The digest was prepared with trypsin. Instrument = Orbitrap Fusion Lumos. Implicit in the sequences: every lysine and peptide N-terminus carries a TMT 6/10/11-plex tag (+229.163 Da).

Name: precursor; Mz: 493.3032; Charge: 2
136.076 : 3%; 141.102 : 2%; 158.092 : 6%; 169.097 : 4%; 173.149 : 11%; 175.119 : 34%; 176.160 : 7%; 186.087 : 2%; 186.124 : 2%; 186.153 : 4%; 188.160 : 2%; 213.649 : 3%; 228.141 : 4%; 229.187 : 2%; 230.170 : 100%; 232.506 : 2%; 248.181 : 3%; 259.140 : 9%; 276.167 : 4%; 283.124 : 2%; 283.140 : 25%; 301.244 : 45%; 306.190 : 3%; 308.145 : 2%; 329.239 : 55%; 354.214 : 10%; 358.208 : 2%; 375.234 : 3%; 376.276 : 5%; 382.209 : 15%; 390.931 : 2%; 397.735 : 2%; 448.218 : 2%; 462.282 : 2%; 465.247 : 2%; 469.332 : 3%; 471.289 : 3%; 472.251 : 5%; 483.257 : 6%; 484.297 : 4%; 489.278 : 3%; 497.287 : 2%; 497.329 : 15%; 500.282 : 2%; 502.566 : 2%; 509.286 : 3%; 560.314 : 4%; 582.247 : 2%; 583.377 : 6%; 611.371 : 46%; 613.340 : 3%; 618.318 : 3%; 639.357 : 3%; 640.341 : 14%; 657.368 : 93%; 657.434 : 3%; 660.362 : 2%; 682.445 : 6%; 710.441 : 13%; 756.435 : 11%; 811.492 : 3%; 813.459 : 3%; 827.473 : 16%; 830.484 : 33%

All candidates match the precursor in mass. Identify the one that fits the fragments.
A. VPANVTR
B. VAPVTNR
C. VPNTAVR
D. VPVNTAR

Answer: A, VPANVTR. b and y ion matches: 11 for A, 6 for B, 5 for C and 5 for D.

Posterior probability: 0.99
Assignments: 141.102: internal PA-CO; 158.092: y1-NH3; 169.097: internal PA; 175.119: y1; 186.087: internal AN; 230.170: intact tag; 259.140: y2-NH3; 276.167: y2; 283.140: internal PAN; 301.244: a1; 329.239: b1; 358.208: y3-NH3; 375.234: y3; 382.209: internal PANV; 469.332: a3; 472.251: y4-NH3; 483.257: internal PANVT; 484.297: parent-H2O²⁺; 489.278: y4; 497.329: b3; 560.314: y5; 583.377: a4; 611.371: b4; 639.357: y6-H2O; 640.341: y6-NH3; 657.368: y6; 682.445: a5; 710.441: b5; 811.492: b6